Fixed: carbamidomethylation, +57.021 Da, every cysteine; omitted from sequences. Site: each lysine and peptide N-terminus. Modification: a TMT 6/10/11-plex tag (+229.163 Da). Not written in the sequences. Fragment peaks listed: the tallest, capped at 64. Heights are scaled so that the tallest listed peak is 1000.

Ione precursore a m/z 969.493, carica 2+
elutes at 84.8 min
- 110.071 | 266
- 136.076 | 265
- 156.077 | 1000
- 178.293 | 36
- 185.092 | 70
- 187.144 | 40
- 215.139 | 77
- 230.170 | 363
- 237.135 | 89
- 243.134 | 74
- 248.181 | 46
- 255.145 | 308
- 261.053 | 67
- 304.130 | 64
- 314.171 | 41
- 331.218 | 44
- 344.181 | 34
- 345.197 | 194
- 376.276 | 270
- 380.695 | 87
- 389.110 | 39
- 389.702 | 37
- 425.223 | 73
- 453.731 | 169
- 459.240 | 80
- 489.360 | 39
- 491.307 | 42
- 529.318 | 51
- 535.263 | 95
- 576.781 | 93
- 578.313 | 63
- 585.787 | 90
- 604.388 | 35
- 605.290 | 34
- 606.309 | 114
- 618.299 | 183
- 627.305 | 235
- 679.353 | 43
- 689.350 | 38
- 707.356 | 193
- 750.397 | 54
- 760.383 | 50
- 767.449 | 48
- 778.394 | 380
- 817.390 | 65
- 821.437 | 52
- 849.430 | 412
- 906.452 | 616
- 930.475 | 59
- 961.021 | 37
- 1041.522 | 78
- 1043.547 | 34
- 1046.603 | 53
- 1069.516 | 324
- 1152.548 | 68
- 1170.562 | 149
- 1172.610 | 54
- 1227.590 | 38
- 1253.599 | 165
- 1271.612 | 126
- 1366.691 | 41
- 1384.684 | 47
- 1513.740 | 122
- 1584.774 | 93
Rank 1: DNFTAAGYTTLEAVVH [almost certain, 99%]
Mods: only the fixed ones
Molecular formula: C84[13C]4H133N20[15N]O28
Calculated monoisotopic mass: 1936.9733 Da
Matched intensity: 72%
Cleavages seen: 15 of 15
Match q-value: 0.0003
Neutral mass: 1936.971 Da
Stretches of unproven order: none
Explained peaks: 156.077 y1, 906.452 b7, 849.430 b6, 778.394 b5, 230.170 cleaved tag, 1069.516 b8, 255.145 y2, 110.071 imm. H, 136.076 imm. Y, 345.197 b1, 707.356 b4, 1253.599 b10-H2O, 1170.562 b9, 1271.612 b10, 1513.740 b12, 606.309 b3, 1584.774 b13, 237.135 y2-H2O, 459.240 b2, 1041.522 a8, 215.139 int(TL), 243.134 int(LE), 1152.548 b9-H2O, 578.313 a3, 750.397 a5, 821.437 a6, 760.383 b5-H2O, 1384.684 b11, 1366.691 b11-H2O, 314.171 int(LEA), 187.144 int(TL-CO), 689.350 b4-H2O, 344.181 int(TLE)

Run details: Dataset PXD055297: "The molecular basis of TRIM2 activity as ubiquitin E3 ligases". Species in the dataset: Homo sapiens and Mus musculus. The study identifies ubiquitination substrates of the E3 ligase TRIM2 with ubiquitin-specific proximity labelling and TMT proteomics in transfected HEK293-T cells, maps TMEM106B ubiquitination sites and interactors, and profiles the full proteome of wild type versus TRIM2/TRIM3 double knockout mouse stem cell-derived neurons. Sample conditions: method: TMT isobaric labelling, high pH reversed-phase fractionation, nanoLC-MS/MS DDA; fraction: fraction 10. Enzymatic digestion was performed using trypsin. Fragmentation mode: HCD.